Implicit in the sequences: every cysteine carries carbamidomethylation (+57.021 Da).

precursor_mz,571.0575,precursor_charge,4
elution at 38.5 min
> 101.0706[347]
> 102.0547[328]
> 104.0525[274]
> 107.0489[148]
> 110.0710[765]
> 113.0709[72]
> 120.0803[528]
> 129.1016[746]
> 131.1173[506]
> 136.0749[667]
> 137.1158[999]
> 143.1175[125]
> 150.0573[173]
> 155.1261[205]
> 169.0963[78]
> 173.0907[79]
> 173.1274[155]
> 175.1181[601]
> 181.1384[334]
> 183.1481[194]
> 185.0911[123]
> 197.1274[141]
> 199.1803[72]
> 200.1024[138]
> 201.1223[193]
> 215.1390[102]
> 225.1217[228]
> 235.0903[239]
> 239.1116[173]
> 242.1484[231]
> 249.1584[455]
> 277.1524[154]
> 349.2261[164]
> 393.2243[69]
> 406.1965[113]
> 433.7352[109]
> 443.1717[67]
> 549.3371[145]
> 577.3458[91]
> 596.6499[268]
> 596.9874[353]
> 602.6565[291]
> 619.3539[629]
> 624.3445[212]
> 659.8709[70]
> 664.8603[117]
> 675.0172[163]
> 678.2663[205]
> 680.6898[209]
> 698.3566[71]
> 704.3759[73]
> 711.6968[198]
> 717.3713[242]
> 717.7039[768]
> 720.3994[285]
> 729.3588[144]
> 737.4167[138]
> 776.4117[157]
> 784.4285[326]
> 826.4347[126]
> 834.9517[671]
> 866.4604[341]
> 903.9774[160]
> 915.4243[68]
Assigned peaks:
175.1181: y1 +R
393.2243: y5 2+
619.3539: y9 2+
720.3994: y11 2+ +TT
784.4285: y12 2+ +Q
834.9517: y13 2+ +T
602.6565: y14 3+ +H
680.6898: y16 3+ +AY
242.1484: b2 +LQ
826.4347: y13-NH3 2+
225.1217: b2-NH3
406.1965: internal IEY
101.0706: imm(Q)
102.0547: imm(E)
110.0710: imm(H)
136.0749: imm(Y)
Candidates, best first:
1. LQAYHTQTTPLIEYYRKR (strong, 90%)
PTMs: none
Monoisotopic mass: 2280.2015 Da
Precursor mass error: -0.3 ppm
Share of listed intensity explained: 35%
Bond coverage: 8 of 17
Protein match: Adenylate kinase 2, mitochondrial (AK2, P54819)
Location: 187-204
Organism: Homo sapiens
Neutral mass: 2280.201 Da
Order not shown by the fragments: L1-Q2, A3-Y4, P10-E13, Y14-K17

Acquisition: This one is from Homo sapiens. Recorded for this sample: material: cell lysate; method: SILAC, Q Exactive; silac pair: MCF-10A vs MCF-7. Enzyme: trypsin. Fragmentation method: HCD.